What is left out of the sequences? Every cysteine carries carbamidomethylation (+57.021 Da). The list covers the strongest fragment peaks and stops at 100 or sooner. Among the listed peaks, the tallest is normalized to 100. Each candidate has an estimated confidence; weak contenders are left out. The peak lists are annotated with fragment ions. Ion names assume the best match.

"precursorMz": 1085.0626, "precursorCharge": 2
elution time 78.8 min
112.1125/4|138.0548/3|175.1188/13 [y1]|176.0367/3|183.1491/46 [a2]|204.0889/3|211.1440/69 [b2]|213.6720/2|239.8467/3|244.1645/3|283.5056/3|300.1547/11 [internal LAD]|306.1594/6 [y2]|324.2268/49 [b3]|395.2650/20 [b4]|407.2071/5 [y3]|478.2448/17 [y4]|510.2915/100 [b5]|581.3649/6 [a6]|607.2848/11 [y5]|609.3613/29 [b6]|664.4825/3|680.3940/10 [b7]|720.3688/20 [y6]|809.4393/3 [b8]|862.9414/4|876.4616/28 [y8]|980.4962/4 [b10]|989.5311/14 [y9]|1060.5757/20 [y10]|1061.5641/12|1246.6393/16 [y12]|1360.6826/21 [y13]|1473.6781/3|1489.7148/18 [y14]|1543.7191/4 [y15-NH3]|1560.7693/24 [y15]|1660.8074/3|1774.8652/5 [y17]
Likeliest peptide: (+26)-ALLADVAENGEALGVLEATMR
Conf.: 90%
Next best: nothing close
Calculated monoisotopic mass: 2168.1147 Da
Mass error: -1.9 ppm
Backbone bonds with an ion: 18 of 20
From protein: Protein amnionless (AMN, Q9BXJ7)
Organism: Homo sapiens
Precursor neutral mass: 2168.111 Da

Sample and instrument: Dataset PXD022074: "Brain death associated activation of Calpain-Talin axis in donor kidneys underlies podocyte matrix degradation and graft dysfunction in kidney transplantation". This one is from Homo sapiens. Sample conditions: run type: fraction series; material: kidney cortex biopsy, pooled; fraction: gel slice 22. Peptides were generated by digestion with trypsin. The measurements were made on Q Exactive HF.